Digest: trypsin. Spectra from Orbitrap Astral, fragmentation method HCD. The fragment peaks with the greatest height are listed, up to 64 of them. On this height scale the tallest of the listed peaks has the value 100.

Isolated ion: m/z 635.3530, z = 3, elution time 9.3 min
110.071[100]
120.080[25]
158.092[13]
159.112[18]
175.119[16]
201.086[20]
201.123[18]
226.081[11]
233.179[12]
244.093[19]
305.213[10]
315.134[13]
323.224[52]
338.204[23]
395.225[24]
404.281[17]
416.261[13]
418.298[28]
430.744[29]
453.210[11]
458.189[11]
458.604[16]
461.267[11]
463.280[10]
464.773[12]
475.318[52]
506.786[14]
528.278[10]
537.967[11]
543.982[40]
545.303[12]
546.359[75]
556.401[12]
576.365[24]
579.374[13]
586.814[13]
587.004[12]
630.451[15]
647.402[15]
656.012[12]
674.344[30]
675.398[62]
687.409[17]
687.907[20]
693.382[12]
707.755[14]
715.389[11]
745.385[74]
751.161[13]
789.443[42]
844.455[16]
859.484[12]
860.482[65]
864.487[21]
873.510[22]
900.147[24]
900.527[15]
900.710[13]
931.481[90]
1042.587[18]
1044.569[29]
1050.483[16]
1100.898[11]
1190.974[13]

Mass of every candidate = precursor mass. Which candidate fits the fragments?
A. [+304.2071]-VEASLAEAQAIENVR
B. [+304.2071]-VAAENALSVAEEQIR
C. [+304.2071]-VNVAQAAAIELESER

Choice B ([+304.2071]-VAAENALSVAEEQIR).

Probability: 0.99
Assigned peaks:
mz,ion
158.092,y1-17
175.119,y1
201.086,int(AE)
201.123,int(LS)
226.081,int(EN-18)
244.093,int(EN)
305.213,intact tag
404.281,b1
416.261,y3
458.189,int(AEEQ)
475.318,b2
528.278,y4-17
545.303,y4
546.359,b3
647.402,a4
674.344,y5
675.398,b4
745.385,y6
789.443,b5
844.455,y7
860.482,b6
931.481,y8
1042.587,b8-18
1044.569,y9